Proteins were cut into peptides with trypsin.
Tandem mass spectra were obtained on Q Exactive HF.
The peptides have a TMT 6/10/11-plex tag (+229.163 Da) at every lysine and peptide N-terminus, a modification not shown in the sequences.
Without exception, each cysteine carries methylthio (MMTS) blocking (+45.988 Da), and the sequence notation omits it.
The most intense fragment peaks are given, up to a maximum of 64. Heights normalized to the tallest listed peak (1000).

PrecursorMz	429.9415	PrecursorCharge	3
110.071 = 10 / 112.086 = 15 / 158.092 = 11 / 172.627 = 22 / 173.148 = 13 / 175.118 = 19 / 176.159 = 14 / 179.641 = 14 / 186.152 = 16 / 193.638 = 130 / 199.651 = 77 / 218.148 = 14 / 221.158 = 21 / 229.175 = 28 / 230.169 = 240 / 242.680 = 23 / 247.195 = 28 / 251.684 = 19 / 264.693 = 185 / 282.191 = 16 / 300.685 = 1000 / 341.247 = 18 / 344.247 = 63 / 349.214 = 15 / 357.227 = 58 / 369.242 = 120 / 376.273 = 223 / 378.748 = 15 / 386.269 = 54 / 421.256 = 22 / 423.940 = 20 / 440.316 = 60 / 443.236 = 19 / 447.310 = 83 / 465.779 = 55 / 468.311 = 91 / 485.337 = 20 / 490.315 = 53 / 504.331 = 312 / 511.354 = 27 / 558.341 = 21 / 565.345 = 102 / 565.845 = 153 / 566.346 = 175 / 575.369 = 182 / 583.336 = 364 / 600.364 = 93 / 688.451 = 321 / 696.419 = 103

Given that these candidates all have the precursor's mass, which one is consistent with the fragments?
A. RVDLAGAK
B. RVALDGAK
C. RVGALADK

Answer: A (RVDLAGAK).

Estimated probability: 99%
Marked peaks: 112.086: Imm-R-NH3 | 193.638: b1(2+) | 230.169: whole tag | 300.685: b3(2+) | 357.227: b4(2+) | 376.273: y1 | 386.269: b1 | 421.256: b6(2+) | 423.940: parent-H2O(3+) | 447.310: y2 | 468.311: b2-NH3 | 485.337: b2 | 504.331: y3 | 558.341: y4-NH3 | 575.369: y4 | 583.336: b3-NH3 | 600.364: b3 | 688.451: y5 | 696.419: b4-NH3